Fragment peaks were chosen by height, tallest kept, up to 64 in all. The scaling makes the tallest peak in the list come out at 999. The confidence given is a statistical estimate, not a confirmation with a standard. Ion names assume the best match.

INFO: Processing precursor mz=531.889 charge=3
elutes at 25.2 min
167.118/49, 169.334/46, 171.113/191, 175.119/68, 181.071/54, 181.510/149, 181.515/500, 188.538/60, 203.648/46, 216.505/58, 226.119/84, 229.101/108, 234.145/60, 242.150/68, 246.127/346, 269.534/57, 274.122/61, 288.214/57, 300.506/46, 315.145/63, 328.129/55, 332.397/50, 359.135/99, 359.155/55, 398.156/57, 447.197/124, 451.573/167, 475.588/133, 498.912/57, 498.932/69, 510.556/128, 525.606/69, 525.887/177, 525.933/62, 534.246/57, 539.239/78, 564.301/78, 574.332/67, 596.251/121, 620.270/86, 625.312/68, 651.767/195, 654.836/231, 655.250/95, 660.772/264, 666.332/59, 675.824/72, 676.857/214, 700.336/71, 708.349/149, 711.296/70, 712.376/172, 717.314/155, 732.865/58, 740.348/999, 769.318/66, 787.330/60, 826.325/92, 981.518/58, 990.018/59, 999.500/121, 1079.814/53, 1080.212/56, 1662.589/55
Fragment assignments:
- y2, 234.145
- a2, 246.127
- b2, 274.122
- b5^2+, 328.129
- p-64^3+, 510.556
- p-18^3+, 525.887
- y10^2+, 596.251
- y11-18^2+, 651.767
- b5, 655.250
- y11^2+, 660.772
- y6, 711.296
- y12^2+, 717.314
- y7, 826.325
Potential peptides:
- C[Carbamidomethyl]LEDHIDNTDM[Oxidation]SK	secure, 99%
Modifications: carbamidomethylation on C1 and oxidation on M11
Elemental formula: C62H100N18O27S2
Share of listed intensity explained: 24%
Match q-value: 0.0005
Source protein: Golgi apparatus protein 1 (CHLRE_01g005050v5, A8JFZ2)
Protein positions: 449-461
Species: Chlamydomonas reinhardtii
Neutral mass: 1592.645 Da
Order not fixed by the main ion series: D4-H5, N8-M11, S12-K13

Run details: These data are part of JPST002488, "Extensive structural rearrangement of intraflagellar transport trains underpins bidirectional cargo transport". The sample material stems from Chlamydomonas reinhardtii. Recorded for this sample: strain: CC-4422 (dhc1b-3, mt+); genotype: dhc1b-3 temperature-sensitive dynein-2 heavy chain mutant; material: cilia; treatment: 34 °C for 10 hours, in situ DSSO cross-linking; medium: Tris-acetate-phosphate (TAP); extract: DSSO cross-linked peptides, size exclusion chromatography fraction; fraction: SEC B12. Peptides were generated by digestion with trypsin. Data acquired on Orbitrap Eclipse.